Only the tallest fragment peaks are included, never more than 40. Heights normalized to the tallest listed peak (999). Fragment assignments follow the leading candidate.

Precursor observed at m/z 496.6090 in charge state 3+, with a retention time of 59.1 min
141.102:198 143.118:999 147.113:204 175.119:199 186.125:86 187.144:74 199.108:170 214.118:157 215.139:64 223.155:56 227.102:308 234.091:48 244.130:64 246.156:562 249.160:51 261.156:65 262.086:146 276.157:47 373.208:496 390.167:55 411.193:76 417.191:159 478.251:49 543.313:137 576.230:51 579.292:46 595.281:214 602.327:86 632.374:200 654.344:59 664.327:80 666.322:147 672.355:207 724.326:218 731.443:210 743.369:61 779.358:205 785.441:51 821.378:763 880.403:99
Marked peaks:
m/z 147.113: y1
m/z 276.157: y2
m/z 373.208: y3
m/z 543.313: y5
m/z 579.292: y10-NH3++
m/z 654.344: y6-H2O
m/z 672.355: y6
m/z 785.441: y7
Proposed sequence: K[Carbamidomethyl]KPEYLEGLPEK
Estimated probability: 65%
Other contenders: [Carbamidomethyl]-KKPEYLEGLPEK [15%]; KK[Carbamidomethyl]PEYLEGLPEK [5%]

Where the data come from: The sample analysed here came from Rattus norvegicus. The sample: strain: Sprague-Dawley; material: liver; treatment: disulfiram; dose: 100 mg/kg body weight; medium: standard diet; time: 12 weeks. Peptides were produced with trypsin as the protease. Acquisition details: instrument Q Exactive, fragmentation HCD.